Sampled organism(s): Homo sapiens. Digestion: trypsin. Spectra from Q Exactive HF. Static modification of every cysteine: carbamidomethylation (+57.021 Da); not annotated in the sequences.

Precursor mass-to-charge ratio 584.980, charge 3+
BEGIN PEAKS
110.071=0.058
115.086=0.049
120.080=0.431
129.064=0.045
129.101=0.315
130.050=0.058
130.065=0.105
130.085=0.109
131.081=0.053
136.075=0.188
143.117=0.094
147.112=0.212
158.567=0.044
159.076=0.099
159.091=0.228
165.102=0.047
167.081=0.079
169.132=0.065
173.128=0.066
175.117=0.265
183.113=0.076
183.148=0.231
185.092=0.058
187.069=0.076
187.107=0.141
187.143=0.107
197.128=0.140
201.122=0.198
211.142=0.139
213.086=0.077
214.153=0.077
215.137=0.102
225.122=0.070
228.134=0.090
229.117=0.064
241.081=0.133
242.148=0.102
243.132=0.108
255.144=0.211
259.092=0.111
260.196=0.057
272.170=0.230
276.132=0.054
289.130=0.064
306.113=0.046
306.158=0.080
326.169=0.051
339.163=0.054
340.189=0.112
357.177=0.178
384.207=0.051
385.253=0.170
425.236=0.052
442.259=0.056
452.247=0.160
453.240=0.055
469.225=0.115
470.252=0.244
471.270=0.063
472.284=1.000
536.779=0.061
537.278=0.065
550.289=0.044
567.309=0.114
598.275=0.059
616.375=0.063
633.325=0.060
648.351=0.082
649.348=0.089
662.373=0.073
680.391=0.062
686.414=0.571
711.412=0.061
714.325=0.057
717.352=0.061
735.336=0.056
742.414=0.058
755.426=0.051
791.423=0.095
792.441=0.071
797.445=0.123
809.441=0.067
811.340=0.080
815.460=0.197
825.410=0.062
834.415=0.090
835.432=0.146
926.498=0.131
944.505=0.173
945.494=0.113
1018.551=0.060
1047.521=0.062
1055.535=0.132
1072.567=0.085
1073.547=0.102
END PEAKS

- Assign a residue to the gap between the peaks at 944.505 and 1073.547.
  The match is glutamate (E): gap 129.042, residue mass 129.043.

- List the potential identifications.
  QLDLPLEEETLSLPR
Certainty: very likely
Next best: none

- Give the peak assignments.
  173.128 → internal LS-28
175.117 → y1
183.113 → internal LS-18
183.148 → internal LP-28
187.143 → internal TL-28
197.128 → internal TL-18
201.122 → internal LS
211.142 → internal LP
214.153 → a2
215.137 → internal TL
225.122 → b2-17
228.134 → y4-17^2+
229.117 → internal LD
241.081 → internal EE-18
242.148 → b2
243.132 → internal LE
255.144 → y2-17
259.092 → internal EE
272.170 → y2
326.169 → internal DLP
339.163 → b3-18
357.177 → b3
385.253 → y3
442.259 → a4
452.247 → b4-18
469.225 → internal PLEE
470.252 → b4
472.284 → y4
537.278 → y9^2+
550.289 → b5-17
567.309 → b5
633.325 → y11-18^2+
662.373 → b6-18
680.391 → b6
686.414 → y6
791.423 → b7-18
797.445 → y7-18
809.441 → b7
815.460 → y7
926.498 → y8-18
944.505 → y8
1055.535 → y9-18
1073.547 → y9

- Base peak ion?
  mz=472.284; ion=y4; description=the last 4 residues (SLPR), charge 1+

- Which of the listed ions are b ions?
  b2, b3, b4, b5, b6 and b7.

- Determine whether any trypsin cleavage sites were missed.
  There are none.